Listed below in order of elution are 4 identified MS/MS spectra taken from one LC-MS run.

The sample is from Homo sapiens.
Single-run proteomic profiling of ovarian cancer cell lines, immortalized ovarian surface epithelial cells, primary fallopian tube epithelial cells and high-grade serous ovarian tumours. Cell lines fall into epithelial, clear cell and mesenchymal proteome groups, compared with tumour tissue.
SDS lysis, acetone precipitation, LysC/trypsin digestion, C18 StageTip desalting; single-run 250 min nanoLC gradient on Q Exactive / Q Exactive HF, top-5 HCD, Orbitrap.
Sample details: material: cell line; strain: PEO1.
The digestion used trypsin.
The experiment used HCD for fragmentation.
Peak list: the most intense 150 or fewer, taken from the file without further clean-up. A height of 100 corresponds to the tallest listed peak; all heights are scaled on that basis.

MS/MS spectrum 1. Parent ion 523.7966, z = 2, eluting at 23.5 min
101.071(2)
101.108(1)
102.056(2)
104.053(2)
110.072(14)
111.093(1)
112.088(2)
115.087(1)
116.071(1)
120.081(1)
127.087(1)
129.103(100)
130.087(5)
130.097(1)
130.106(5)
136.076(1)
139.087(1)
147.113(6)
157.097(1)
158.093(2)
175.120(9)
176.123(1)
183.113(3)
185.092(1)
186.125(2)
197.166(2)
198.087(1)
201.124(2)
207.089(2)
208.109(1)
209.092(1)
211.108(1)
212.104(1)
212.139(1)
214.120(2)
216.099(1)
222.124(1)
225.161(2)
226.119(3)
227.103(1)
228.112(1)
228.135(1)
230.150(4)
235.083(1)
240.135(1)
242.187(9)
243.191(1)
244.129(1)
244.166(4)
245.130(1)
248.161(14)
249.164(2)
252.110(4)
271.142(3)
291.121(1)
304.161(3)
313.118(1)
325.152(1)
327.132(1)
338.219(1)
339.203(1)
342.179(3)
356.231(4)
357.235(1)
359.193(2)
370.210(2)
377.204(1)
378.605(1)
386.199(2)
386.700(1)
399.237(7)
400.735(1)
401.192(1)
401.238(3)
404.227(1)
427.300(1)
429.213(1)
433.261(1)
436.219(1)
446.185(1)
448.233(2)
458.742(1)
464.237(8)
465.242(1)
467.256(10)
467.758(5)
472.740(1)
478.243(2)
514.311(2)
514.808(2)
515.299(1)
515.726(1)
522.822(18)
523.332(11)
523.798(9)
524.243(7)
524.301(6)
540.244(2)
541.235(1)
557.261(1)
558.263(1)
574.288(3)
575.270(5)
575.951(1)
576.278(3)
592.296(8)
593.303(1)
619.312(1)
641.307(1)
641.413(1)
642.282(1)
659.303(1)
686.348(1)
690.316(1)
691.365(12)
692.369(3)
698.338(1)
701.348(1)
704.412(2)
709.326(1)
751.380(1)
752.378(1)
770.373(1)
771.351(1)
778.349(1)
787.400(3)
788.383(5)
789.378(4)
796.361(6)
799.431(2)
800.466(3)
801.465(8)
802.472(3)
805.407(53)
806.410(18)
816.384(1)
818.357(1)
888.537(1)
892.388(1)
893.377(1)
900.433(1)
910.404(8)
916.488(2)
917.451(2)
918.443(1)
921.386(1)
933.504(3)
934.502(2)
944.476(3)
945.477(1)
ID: LKNVQSETK - 99%
Modified residues: none; Source protein: Helicase-like transcription factor (HLTF, Q14527); Organism: Homo sapiens; Residues whose order the peaks leave open: none
Interpreted peaks: 129.103 = y1-H2O+; 805.407 = y7+; 806.410 = y7+ isotope; 248.161 = y2+; 691.365 = y6+; 467.256 = y8++; 523.798 = p++; 242.187 = b2+; 464.237 = y4+; 592.296 = y5+; 147.113 = y1+; 524.301 = p++ isotope; 788.383 = y7-NH3+; 130.106 = y1-H2O+ isotope; 575.270 = y5-NH3+; 130.087 = y1-NH3+; 467.758 = y8++ isotope; 356.231 = b3+; 230.150 = y2-H2O+; 342.179 = int NVQ; 576.278 = y5-NH3+ isotope; 787.400 = y7-H2O+; 933.504 = y8+; 574.288 = y5-H2O+; 692.369 = y6+ isotope; 186.125 = int NV-CO; 101.071 = immonium Q; 214.120 = int NV; 359.193 = y3-H2O+; 102.056 = immonium E; 225.161 = b2-NH3+; 799.431 = b7+; 934.502 = y8+ isotope; 249.164 = y2+ isotope; 228.135 = int VQ; 593.303 = y5+ isotope; 458.742 = y8-NH3++; 243.191 = b2+ isotope; 338.219 = b3-H2O+; 216.099 = int QS; 198.087 = int QS-H2O; 339.203 = b3-NH3+; 465.242 = y4+ isotope; 101.108 = immonium K; 377.204 = y3+; 429.213 = int NVQS; 357.235 = b3+ isotope

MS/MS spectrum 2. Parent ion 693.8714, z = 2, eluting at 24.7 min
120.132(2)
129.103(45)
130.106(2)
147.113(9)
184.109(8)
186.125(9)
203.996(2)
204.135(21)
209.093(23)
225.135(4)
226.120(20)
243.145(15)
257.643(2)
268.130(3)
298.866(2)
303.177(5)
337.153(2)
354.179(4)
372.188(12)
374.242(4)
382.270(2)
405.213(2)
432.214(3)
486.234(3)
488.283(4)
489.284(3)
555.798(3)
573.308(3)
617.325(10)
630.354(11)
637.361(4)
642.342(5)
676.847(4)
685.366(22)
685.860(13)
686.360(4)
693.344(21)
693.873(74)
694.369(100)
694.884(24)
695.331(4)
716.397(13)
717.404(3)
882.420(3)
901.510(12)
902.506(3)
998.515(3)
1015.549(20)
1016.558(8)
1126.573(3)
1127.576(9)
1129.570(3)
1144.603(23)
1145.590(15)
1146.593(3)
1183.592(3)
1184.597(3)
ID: NKENGKVENGLGK - 99%
Modified residues: none; Source protein: Tyrosine-protein kinase BAZ1B (BAZ1B, Q9UIG0); Organism: Homo sapiens; Residues whose order the peaks leave open: N1-K2, G5-K6, G10-L11
Interpreted peaks: 694.369 = p++ isotope; 693.873 = p++; 129.103 = y1-H2O+; 1144.603 = y11+; 685.366 = p-NH3++; 204.135 = y2+; 226.120 = b2-NH3+; 1015.549 = y10+; 243.145 = b2+; 716.397 = y7+; 901.510 = y9+; 372.188 = b3+; 617.325 = y6+; 1127.576 = y11-NH3+; 186.125 = y2-H2O+; 147.113 = y1+; 1016.558 = y10+ isotope; 488.283 = y5+; 354.179 = b3-H2O+; 225.135 = b2-H2O+; 374.242 = y4+; 1126.573 = y11-H2O+; 998.515 = y10-NH3+; 1183.592 = b11+; 1184.597 = b11+ isotope; 902.506 = y9+ isotope; 486.234 = b4+; 717.404 = y7+ isotope; 882.420 = b8-NH3+; 130.106 = y1-H2O+ isotope

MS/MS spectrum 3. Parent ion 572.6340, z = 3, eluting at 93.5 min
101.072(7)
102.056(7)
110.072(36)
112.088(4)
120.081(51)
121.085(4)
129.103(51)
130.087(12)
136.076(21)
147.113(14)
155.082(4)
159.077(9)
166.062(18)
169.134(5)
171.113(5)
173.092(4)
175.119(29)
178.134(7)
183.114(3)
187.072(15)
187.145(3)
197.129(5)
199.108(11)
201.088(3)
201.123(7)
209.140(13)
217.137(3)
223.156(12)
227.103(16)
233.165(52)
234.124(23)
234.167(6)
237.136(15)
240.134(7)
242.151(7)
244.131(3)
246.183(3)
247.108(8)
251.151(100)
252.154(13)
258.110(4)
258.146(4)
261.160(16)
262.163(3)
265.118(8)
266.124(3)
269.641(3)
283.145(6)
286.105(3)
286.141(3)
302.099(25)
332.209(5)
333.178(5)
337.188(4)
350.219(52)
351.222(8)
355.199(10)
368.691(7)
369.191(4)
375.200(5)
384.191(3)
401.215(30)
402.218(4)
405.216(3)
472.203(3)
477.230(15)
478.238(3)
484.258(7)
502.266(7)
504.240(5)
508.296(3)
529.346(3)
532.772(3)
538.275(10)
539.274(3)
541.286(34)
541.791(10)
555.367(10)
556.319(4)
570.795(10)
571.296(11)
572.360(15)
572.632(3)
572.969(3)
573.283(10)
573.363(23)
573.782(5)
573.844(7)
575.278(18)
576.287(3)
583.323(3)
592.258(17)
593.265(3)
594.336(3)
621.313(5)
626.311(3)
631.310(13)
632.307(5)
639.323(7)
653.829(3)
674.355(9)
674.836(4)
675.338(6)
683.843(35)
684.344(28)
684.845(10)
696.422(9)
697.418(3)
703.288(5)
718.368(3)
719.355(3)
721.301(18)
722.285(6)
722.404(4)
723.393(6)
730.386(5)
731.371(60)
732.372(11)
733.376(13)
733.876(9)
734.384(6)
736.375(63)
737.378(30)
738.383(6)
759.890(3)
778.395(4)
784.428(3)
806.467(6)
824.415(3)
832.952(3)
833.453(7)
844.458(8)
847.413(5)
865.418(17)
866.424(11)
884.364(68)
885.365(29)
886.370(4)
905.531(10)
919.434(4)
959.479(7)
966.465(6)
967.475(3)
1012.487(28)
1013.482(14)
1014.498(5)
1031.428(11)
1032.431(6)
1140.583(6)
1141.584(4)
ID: LHVPEKFEPTHPER - 99%
Modified residues: none; Source protein: Sodium bicarbonate cotransporter 3 (SLC4A7, Q9Y6M7); Organism: Homo sapiens; Residues whose order the peaks leave open: L1-H2, P4-E5, P12-E13
Interpreted peaks: 251.151 = b2+; 736.375 = y6+; 350.219 = b3+; 120.081 = immonium F; 110.072 = immonium H; 683.843 = y11++; 737.378 = y6+ isotope; 401.215 = y3+; 175.119 = y1+; 684.344 = y11++ isotope; 1012.487 = y8+; 865.418 = y7+; 1013.482 = y8+ isotope; 252.154 = b2+ isotope; 733.376 = y12++; 631.310 = int PEKFE; 223.156 = a2+; 571.296 = y9++ isotope; 866.424 = y7+ isotope; 570.795 = y9++; 355.199 = int PEK; 684.845 = y11++ 2nd isotope; 538.275 = y4+; 733.876 = y12++ isotope; 351.222 = b3+ isotope; 639.323 = y5+; 502.266 = int PEKF; 368.691 = y6++; 102.056 = immonium E; 738.383 = y6+ 2nd isotope; 675.338 = y11-H2O++ isotope; 1140.583 = y9+; 621.313 = y5-H2O+; 847.413 = y7-H2O+; 332.209 = b3-H2O+; 402.218 = y3+ isotope; 121.085 = immonium F isotope; 1141.584 = y9+ isotope; 674.836 = y11-H2O++; 369.191 = y6++ isotope; 337.188 = int PEK-H2O; 112.088 = immonium R-NH3; 269.641 = y4++; 719.355 = y6-NH3+; 626.311 = y10-H2O++; 572.969 = p+++ isotope; 539.274 = y4+ isotope; 572.632 = p+++; 405.216 = int EKF; 718.368 = y6-H2O+; 384.191 = y3-NH3+

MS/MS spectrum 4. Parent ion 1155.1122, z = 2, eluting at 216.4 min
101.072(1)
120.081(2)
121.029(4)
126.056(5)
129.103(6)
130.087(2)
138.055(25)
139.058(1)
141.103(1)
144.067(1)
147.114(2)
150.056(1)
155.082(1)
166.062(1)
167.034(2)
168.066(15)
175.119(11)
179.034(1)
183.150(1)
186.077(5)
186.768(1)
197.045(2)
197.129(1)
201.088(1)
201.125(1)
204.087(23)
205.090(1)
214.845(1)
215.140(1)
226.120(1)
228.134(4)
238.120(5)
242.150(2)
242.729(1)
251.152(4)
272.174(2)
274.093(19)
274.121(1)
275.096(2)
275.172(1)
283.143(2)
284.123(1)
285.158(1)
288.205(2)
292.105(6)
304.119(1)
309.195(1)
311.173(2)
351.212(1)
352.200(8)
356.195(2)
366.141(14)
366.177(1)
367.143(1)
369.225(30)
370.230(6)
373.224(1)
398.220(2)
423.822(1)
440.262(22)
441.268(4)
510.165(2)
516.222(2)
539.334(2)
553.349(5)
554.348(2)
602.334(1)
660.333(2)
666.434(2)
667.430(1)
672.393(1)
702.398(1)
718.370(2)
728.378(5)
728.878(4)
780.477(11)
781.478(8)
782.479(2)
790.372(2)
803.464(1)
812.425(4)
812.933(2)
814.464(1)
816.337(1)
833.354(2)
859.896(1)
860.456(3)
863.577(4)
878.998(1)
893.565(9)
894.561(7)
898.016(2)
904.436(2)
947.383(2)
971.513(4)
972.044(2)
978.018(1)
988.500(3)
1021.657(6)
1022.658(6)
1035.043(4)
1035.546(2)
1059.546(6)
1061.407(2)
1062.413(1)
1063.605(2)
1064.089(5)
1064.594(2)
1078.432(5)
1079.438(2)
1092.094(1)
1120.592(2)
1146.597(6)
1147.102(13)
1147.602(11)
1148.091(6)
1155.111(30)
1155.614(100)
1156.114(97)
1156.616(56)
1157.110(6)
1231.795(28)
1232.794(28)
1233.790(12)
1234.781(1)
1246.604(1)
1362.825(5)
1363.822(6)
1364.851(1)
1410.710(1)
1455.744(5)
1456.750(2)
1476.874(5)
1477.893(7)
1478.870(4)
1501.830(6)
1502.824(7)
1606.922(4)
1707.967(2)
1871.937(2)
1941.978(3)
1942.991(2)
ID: AGLNC(+57.02)STENMPIKINLIAPPR - 99%
Modified residues: carbamidomethylation on C5; Source protein: Eukaryotic translation initiation factor 2 subunit 1 (EIF2S1, P05198); Organism: Homo sapiens; Residues whose order the peaks leave open: A1-L3, S6-T7, P11-I12
Interpreted peaks: 369.225 = y3+; 1155.111 = p++; 1232.794 = y11+ isotope; 1231.795 = y11+; 440.262 = y4+; 1147.102 = p-NH3++ isotope; 1233.790 = y11+ 2nd isotope; 780.477 = y7+; 175.119 = y1+; 1147.602 = p-NH3++ 2nd isotope; 893.565 = y8+; 781.478 = y7+ isotope; 352.200 = y3-NH3+; 894.561 = y8+ isotope; 1021.657 = y9+; 1146.597 = p-NH3++; 1363.822 = y12+ isotope; 370.230 = y3+ isotope; 1059.546 = b20-NH3++; 1022.658 = y9+ isotope; 1078.432 = b10+; 1362.825 = y12+; 553.349 = y5+; 1476.874 = y13+; 441.268 = y4+ isotope; 516.222 = b5+; 554.348 = y5+ isotope; 1061.407 = b10-NH3+; 356.195 = b4+; 242.150 = b3+; 666.434 = y6+; 833.354 = b8+; 272.174 = y2+; 1079.438 = b10+ isotope; 782.479 = y7+ 2nd isotope; 947.383 = b9+; 351.212 = y3-H2O+; 816.337 = b8-NH3+; 1062.413 = b10-NH3+ isotope; 803.464 = y14++; 101.072 = a2+; 285.158 = int GLN